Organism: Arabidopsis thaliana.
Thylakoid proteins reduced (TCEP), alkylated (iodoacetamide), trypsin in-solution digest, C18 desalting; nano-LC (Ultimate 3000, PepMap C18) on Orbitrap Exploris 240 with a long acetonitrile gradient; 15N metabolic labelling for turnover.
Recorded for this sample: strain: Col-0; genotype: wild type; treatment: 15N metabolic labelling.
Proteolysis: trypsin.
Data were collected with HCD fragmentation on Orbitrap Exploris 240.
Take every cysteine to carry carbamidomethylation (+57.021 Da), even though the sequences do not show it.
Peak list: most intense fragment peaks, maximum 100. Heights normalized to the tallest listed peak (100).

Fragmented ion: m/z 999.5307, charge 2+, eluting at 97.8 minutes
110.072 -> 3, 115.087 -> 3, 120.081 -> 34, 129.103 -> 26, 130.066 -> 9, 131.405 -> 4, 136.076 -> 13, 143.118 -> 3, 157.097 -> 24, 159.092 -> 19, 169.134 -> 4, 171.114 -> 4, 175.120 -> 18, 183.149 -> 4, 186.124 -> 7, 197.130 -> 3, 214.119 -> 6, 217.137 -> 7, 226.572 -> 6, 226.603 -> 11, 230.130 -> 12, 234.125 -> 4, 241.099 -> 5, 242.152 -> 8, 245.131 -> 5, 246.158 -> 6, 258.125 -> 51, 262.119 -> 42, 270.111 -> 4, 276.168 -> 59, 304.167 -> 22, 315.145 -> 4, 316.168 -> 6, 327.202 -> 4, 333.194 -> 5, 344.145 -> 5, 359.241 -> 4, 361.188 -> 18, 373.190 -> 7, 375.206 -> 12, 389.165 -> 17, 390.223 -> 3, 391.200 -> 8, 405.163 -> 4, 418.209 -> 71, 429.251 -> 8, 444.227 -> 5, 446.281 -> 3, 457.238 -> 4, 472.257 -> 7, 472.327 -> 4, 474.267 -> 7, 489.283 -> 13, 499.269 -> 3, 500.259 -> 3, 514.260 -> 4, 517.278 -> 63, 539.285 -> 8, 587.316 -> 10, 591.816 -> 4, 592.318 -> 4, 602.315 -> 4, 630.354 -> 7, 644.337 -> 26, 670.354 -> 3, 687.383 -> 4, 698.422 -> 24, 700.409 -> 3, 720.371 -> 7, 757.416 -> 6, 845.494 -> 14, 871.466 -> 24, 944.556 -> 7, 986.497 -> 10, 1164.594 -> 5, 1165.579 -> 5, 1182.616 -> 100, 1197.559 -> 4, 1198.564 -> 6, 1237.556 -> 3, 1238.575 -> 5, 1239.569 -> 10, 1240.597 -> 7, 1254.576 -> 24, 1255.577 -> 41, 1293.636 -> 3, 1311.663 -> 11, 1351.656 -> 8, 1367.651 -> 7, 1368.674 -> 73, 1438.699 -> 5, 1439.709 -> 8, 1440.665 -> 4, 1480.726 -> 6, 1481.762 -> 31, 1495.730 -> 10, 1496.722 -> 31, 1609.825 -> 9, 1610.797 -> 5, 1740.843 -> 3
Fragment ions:
175.120	y1 +R
276.168	y2 +T
587.316	y5 +PVD
644.337	y6 +G
757.416	y7 +L
871.466	y8 +N
986.497	y9 +D
1182.616	y11 +PV
591.816	y11(2+)
1311.663	y12 +E
1368.674	y13 +G
1481.762	y14 +L
157.097	b1 +[Carbamyl]-I
304.167	b2 +F
418.209	b3 +N
517.278	b4 +V
687.383	b6 +LG
472.257	y4-H2O
1164.594	y11-H2O
1165.579	y11-NH3
1293.636	y12-H2O
1351.656	y13-NH3
499.269	b4-H2O
670.354	b6-NH3
129.103	a1
489.283	a4
143.118	int(LG-CO)
169.134	int(PV-CO)
171.114	int(LG)
186.124	int(NV-CO)
197.130	int(PV)
214.119	int(NV)
234.125	int(FN-CO)
262.119	int(FN)
327.202	int(NVL)
361.188	int(FNV)
539.285	int(PVDNL)
120.081	F immonium
592.318	y11(2+) 13C
Best match: [Carbamyl]-IFNVLGEPVDNLGPVDTR
Match confidence: fairly high, 85%
Elemental formula: C88H140N24O29
Mass error: +12.5 ppm
Matched intensity: 59%
Bonds covered: 14 of 17
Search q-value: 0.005
Organism: Arabidopsis thaliana
Measured neutral mass: 1997.047 Da
Stretches of unproven order: P8-V9, P14-D16